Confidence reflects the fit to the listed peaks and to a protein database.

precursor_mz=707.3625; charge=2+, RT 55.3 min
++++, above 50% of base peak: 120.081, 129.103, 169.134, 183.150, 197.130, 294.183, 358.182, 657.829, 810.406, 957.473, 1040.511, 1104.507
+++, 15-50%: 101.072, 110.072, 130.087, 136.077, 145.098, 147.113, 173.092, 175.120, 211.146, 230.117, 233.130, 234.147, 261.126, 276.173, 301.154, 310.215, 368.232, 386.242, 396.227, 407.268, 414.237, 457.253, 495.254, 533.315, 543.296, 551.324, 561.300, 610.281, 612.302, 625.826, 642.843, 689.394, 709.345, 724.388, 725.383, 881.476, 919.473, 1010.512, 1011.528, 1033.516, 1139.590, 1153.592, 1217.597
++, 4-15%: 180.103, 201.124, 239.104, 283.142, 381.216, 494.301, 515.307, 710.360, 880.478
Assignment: VPIM(ox)FTVDNFSK (99%)
Mods: oxidation on M4; Precursor mass error: +6.7 ppm; Intensity explained: 51%; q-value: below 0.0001; Protein match: Small ribosomal subunit protein mS29 (RSM23, Q01163); Location: 285-296; Organism: Saccharomyces cerevisiae; Observed mass: 1412.710 Da; Order not fixed by the main ion series: none
Annotated peaks:
ion	m/z
y1	147.113
y2	234.147
y3	381.216
y4	495.254
y5	610.281
y6	709.345
y7	810.406
y8	957.473
y9	1104.507
y10	1217.597
y11^2	657.829
b2	197.130
b3	310.215
b4	457.253
b8	919.473
b9	1033.516
y1-H2O	129.103
y1-NH3	130.087
y9-CH4SO	1040.511
y10-CH4SO	1153.592
y11-CH4SO^2	625.826
a2	169.134
internal PIM(ox)	358.182
immonium F	120.081

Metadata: The sample originates from Saccharomyces cerevisiae. The sample: material: mitochondria; genotype: fmp40 deletion; method: Orbitrap Exploris 480, DDA positive mode. The proteins underwent trypsin digestion. The peptide ions were fragmented by HCD.